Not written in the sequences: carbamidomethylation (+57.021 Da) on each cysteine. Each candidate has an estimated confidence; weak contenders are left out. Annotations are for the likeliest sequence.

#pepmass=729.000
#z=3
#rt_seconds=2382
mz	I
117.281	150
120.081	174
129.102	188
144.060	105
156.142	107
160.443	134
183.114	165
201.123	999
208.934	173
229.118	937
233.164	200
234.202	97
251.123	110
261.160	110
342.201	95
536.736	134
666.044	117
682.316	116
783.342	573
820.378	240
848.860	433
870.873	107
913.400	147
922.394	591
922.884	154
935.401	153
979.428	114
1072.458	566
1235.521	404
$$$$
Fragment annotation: 201.123 = a(2)+, 229.118 = b(2)+, 922.394 = y(16)++, 783.342 = y(14)++, 1072.458 = y(10)+, 848.860 = b(14)++, 1235.521 = y(11)+, 820.378 = y(8)+, 233.164 = int. IF-CO, 120.081 = Imm-F, 935.401 = y(9)+, 913.400 = y(16)-H2O++, 536.736 = y(10)++, 682.316 = y(12)++, 261.160 = int. IF, 342.201 = b(3)+
Matches: {"EVIFMSDKYHDSDEATAAR": "firm, 99%"}
Chemical formula: C93H141N25O34S; Bonds covered: 9 of 18; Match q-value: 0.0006; Observed mass: 2183.978 Da; Residues whose order the peaks leave open: E1-V2, F4-M5, S6-D7, S12-E14, A15-R19

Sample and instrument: The sample was prepared from Homo sapiens. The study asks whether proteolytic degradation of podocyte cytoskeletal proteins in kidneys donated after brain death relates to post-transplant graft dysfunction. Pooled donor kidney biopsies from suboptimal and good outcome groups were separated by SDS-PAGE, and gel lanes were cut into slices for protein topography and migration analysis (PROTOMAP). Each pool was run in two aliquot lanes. Digestion of the proteins employed trypsin. The measurements were made on Q Exactive HF.